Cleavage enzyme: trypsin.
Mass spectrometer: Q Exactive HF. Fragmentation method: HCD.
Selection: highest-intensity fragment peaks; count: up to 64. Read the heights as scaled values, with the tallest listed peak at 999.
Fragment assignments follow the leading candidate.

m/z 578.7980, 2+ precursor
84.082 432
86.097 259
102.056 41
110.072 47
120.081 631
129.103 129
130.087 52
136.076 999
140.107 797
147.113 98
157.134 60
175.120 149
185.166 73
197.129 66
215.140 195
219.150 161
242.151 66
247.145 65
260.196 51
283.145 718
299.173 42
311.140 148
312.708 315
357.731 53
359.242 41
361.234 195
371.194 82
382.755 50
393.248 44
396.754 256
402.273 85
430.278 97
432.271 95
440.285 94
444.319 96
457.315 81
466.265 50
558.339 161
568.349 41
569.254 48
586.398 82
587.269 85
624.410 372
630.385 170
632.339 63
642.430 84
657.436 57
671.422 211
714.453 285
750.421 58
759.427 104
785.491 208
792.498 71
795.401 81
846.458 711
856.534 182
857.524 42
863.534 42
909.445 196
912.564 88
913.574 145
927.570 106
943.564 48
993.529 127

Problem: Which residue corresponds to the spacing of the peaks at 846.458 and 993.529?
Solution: It works out to 147.071, which fits phenylalanine (F) (residue mass 147.068).

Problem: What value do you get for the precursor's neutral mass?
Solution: The calculation (m/z − 1.00728) × 2 returns 1155.581 Da.

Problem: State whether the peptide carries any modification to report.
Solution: Yes. What should be reported: propionylation on K7.

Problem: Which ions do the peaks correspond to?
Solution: y1 (147.113) | y2 (260.196) | y3 (444.319) | y5 (630.385) | y6 (759.427) | y7 (846.458) | y8 (993.529) | b2 (311.140) | y1-H2O (129.103) | y1-NH3 (130.087) | a2 (283.145) | internal ADK[+56.0262] (371.194) | K-NH3 immonium (84.082) | L/I immonium (86.097) | E immonium (102.056) | F immonium (120.081) | Y immonium (136.076)

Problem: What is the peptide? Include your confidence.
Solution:
1) YFSEADK[+56.0262]IK, strong, 90%

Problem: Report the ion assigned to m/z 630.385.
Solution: At m/z 630.385 the ion is y5, which denotes the last 5 residues (ADKIK), charge 1+.

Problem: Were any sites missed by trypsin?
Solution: None were missed.

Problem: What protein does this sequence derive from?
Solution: Inosine-5'-monophosphate dehydrogenase 2 (IMPDH2, P12268), residues 430 to 438.